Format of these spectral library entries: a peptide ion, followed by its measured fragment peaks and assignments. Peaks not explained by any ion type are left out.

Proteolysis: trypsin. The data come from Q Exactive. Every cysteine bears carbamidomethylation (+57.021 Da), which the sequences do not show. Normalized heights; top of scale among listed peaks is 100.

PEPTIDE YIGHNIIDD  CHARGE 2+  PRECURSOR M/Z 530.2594
86.097=100% [imm(L/I)],
87.056=3% [imm(N)],
88.040=4% [imm(D)],
110.072=15% [imm(H)],
134.045=20% [y1],
136.076=40% [imm(Y)],
195.089=3% [int GH],
201.123=11% [int ID-CO],
229.118=5% [int ID],
231.062=5% [y2-H2O],
249.072=31% [y2],
249.160=24% [a2],
309.130=5% [int GHN],
585.278=11% [b5],
698.362=38% [b6],
811.440=6% [b7]
P(correct): 95%

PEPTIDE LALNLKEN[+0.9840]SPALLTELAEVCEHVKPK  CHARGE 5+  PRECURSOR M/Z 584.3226
201.087=14% [int AE],
203.103=18% [int TE-CO],
215.139=16% [int LT],
226.155=16% [y2-H2O],
231.098=31% [int TE],
244.166=55% [y2],
372.261=23% [y3],
412.254=7% [b4],
449.236=19% [y7++],
498.770=21% [y8++],
525.340=7% [b5],
532.791=6% [b10-NH3++],
541.302=20% [b10++],
554.280=20% [y9-H2O++],
563.289=48% [y9++],
576.820=53% [b11++],
598.810=100% [y10++],
608.388=14% [y5],
633.360=32% [b12++],
655.353=84% [y11++],
710.868=23% [y12-H2O++],
719.873=57% [y12++],
731.922=7% [b14-NH3++],
737.428=15% [y6],
761.382=6% [y13-H2O++],
770.399=82% [y13++],
817.934=17% [y14-H2O++],
826.936=17% [y14++],
897.469=45% [y7],
967.525=7% [y17++],
984.544=21% [b9],
996.539=17% [y8],
1081.597=15% [b10],
1125.590=21% [y9],
1152.630=61% [b11],
1196.615=19% [y10],
1265.719=13% [b12]
P(correct): 90%

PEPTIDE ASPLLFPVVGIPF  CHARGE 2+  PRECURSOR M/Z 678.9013
120.081=3% [imm(F)],
169.134=3% [int PV-CO],
183.150=4% [int PL-CO],
197.129=4% [int PV],
211.145=7% [int PL],
238.119=3% [b3-H2O],
256.129=1% [b3],
263.139=100% [y2],
296.198=4% [int PVV],
298.178=1% [int SPL],
324.228=6% [int PLL],
341.220=2% [a4],
353.219=12% [int PVVG],
367.235=3% [int VGIP],
369.213=7% [b4],
376.223=1% [y3],
411.259=2% [int SPLL],
454.302=1% [a5],
464.288=2% [b5-H2O],
466.303=15% [int PVVGI],
471.297=3% [int PLLF],
482.298=9% [b5],
601.372=4% [a6],
611.354=4% [b6-H2O],
629.367=8% [b6],
667.422=1% [int PLLFPV],
728.430=4% [y7],
981.572=5% [b10]
P(correct): 99%